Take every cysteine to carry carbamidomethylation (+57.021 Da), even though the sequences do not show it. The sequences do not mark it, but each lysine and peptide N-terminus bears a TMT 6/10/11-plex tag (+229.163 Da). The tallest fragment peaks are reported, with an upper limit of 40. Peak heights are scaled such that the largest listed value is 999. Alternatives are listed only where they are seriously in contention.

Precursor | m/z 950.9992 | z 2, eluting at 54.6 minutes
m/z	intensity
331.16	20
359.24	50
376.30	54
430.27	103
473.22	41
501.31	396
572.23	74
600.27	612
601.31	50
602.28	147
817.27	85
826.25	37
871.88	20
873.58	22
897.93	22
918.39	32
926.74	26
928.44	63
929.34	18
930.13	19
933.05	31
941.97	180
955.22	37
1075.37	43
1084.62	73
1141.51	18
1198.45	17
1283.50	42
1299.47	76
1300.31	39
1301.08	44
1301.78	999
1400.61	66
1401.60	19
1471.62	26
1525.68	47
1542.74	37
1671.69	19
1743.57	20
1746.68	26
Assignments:
- 1301.78: y10
- 600.27: b4
- 501.31: b3
- 941.97: p-H2O²⁺
- 602.28: y3
- 430.27: b2
- 817.27: y6
- 1299.47: b11
- 572.23: a4
- 1084.62: b8
- 1400.61: y11
- 928.44: y7-H2O
- 376.30: y1
- 601.31: b4 iso1
- 1075.37: y8
- 1283.50: y10-H2O
- 473.22: a3
- 1300.31: b11 iso1
- 1542.74: y13
- 955.22: b7
- 826.25: b6
- 1471.62: y12
- 331.16: a1
- 1401.60: y11 iso1
- 1141.51: b9
- 1198.45: b10
Call: EAAVPEEEGGTPEK (almost certain, 99%)
PTMs: only the fixed ones
Formula: C76[13C]8H135N17[15N]2O30
Monoisotopic mass: 1899.9831 Da
Explained intensity: 90%
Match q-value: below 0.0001
Source protein: Ryanodine receptor 2 (Ryr2, E9Q401)
Organism: Mus musculus
Neutral mass: 1899.984 Da
Residues the ladder does not order: P5-E6, P12-E13

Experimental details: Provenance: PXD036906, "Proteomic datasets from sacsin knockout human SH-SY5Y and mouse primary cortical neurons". Source organism: Mus musculus. The proteins had been digested by trypsin. The fragmentation method was CID. Fragment masses are of low resolution, good to about 0.5 m/z.